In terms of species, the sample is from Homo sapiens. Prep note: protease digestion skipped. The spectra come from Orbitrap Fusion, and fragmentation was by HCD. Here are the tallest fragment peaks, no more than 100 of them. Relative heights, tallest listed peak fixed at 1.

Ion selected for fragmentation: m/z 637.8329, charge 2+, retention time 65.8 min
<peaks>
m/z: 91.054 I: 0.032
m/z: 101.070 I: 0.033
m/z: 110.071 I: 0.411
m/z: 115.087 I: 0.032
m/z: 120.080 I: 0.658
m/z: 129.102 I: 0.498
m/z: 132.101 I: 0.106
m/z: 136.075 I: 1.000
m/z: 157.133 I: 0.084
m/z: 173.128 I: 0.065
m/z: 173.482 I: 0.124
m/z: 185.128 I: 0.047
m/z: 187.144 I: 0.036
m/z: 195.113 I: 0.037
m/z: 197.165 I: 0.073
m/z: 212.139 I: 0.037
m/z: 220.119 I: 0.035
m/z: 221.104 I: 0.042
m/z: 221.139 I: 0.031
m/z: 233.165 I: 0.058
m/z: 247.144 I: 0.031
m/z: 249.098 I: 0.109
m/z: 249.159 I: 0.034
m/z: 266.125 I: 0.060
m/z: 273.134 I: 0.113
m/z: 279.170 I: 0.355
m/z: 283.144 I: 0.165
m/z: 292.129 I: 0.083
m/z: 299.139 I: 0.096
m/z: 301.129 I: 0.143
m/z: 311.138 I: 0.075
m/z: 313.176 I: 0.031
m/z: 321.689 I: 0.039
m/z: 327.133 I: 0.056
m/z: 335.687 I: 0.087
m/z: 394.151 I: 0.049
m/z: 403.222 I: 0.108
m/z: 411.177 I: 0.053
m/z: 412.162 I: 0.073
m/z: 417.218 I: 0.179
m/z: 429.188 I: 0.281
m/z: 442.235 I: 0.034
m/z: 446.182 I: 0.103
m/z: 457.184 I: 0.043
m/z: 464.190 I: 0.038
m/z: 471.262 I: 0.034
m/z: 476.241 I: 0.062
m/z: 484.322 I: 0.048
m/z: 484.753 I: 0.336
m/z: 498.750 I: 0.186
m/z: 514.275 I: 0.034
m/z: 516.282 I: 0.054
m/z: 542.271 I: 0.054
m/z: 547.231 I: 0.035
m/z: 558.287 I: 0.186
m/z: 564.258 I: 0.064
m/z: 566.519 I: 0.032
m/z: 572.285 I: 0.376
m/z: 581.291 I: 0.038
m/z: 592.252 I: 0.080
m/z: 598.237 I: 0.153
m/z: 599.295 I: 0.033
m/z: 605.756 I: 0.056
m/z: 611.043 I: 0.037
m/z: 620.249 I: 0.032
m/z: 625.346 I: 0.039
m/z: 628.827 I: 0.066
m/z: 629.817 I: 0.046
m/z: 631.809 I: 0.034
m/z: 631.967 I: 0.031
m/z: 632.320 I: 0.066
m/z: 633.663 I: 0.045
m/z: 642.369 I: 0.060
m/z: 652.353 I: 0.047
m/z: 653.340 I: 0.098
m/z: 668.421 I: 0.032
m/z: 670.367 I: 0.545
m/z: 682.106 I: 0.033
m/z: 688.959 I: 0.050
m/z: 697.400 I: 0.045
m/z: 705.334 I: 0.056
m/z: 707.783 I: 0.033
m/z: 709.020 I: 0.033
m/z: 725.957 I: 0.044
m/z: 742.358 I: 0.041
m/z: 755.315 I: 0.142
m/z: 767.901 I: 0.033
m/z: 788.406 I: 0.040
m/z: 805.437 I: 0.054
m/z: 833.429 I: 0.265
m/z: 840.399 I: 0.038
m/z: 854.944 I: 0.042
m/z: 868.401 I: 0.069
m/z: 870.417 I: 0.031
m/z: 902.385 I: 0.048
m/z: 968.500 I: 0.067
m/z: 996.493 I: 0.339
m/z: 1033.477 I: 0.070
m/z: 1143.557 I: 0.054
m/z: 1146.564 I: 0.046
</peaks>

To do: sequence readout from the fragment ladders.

In neutral form, the 2+ precursor at m/z 637.8329 has a mass of 1273.651 Da.

Here is the y series, read from the C-terminus and starting from water plus a proton (19.018):
y1 132.101: +113.083 = L/I
y2 279.170: +147.069 = F
y3 442.235: +163.065 = Y
y5 742.358: +300.123 = possibly H + Y, or N + W (order not shown)
y6 870.417: +128.059 = Q
y7 1033.477: +163.060 = Y
y8 1146.564: +113.087 = L/I
Whole peptide (MH+) minus the last y ion: 128.09 = K

The b series is read from the N-terminus and starts from a proton (1.007):
b ion 670.367: +669.360 = an unread stretch
b ion 833.429: +163.062 = Y
b ion 996.493: +163.064 = Y
b ion 1143.557: +147.064 = F
Step from the final b ion to the whole peptide (MH+ - H2O): 113.09 = L/I

Between the cleavages of b 670.367 and y 742.358, by the precursor mass: 137.06 = H

The spectrum is assigned to KLYQHYYFL, calculated mass 1273.650 Da. The ladders do not distinguish L from I.

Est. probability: 0.99
Peak identities: y1 +L at 132.10 | y2 +F at 279.17 | y3 +Y at 442.24 | y5 +HY at 742.36 | y6 +Q at 870.42 | y7 +Y at 1033.48 | y8 +L at 1146.56 | b5 at 670.37 | b5^2 at 335.69 | b6 +Y at 833.43 | b6^2 at 417.22 | b7 +Y at 996.49 | b7^2 at 498.75 | b8 +F at 1143.56 | b8^2 at 572.29 | b4-17 at 516.28 | b5-18 at 652.35 | b5-17 at 653.34 | a5 at 642.37 | a6 at 805.44 | a7 at 968.50 | precursor-18^2 at 628.83 | internal QH at 266.13 | internal HY-28 at 273.13 | internal YF-28 at 283.14 | internal YQ at 292.13 | internal YY-28 at 299.14 | internal HY at 301.13 | internal YF at 311.14 | internal YY at 327.13 | internal YQH at 429.19 | internal HYY at 464.19 | internal LYQH at 542.27 | internal YQHY at 592.25 | imm. Q at 101.07 | imm. H at 110.07 | imm. F at 120.08 | imm. Y at 136.08